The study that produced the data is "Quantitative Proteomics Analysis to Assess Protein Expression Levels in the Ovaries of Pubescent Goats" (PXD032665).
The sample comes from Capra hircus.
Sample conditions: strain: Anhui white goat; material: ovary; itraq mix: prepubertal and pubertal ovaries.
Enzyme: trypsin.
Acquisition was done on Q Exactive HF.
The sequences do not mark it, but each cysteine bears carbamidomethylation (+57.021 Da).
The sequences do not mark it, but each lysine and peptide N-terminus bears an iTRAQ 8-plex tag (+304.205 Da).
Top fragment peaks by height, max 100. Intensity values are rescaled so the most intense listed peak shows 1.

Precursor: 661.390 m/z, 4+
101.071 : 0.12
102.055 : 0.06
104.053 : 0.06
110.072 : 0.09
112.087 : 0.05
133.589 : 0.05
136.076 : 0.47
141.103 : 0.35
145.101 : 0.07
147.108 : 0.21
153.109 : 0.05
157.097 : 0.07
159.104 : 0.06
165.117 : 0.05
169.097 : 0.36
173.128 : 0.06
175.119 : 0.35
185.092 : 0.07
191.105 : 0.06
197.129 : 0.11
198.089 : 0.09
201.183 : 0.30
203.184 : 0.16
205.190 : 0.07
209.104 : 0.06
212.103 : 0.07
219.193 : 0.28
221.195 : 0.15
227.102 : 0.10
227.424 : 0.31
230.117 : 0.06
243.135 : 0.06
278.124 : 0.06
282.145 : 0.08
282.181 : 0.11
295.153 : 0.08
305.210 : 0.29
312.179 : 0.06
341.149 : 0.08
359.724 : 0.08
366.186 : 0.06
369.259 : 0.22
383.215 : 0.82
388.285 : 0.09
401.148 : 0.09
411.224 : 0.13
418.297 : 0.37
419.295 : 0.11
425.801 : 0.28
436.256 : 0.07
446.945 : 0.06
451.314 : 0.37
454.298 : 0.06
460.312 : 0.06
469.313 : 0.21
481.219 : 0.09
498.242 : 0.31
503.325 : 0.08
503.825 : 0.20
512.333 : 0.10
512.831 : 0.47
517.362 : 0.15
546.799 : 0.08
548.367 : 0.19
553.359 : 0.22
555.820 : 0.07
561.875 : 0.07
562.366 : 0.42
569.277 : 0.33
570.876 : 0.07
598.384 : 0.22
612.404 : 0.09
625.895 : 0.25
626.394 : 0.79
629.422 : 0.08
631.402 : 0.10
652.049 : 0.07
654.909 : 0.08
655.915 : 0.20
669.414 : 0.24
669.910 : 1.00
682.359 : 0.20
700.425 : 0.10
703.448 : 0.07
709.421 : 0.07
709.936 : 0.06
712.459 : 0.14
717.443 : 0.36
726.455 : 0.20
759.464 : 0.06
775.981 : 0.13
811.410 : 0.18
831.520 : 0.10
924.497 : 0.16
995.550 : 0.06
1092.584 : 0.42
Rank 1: KISSVQSIVPALEIAN[+0.9840]AHR
Confidence in the match: 99%
Mods: deamidation on N16 | Chemical formula: C103[13C]14H200N32[15N]2O34 | Calculated monoisotopic mass: 2641.5377 Da | Intensity explained: 57% | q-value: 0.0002 | Stretches of unproven order: P10-A11
Fragment ions:
y1 +R 175.119
y2 +H 312.179
y3 +A 383.215
y4 +N[+0.9840] 498.242
y5 +A 569.277
y6 +I 682.359
y7 +E 811.410
y8 +L 924.497
y10 +PA 1092.584
y10²⁺ 546.799
b1²⁺ +K 369.259
b2²⁺ +I 425.801
b3²⁺ +S 469.313
b4²⁺ +S 512.831
b5²⁺ +V 562.366
b6²⁺ +Q 626.394
b7²⁺ +S 669.910
b8²⁺ +I 726.455
b9²⁺ +V 775.981
y2-NH3 295.153
y3-NH3 366.186
y4-NH3 481.219
b3-H2O²⁺ 460.312
b4-H2O²⁺ 503.825
b5-H2O²⁺ 553.359
b8-H2O²⁺ 717.443
PA-CO internal 141.103
PA internal 169.097
VP internal 197.129
AH internal 209.104
LE internal 243.135
PAL internal 282.181
PALE internal 411.224
immonium Q 101.071
immonium E 102.055
immonium H 110.072
immonium R-NH3 112.087
tag ion 305.210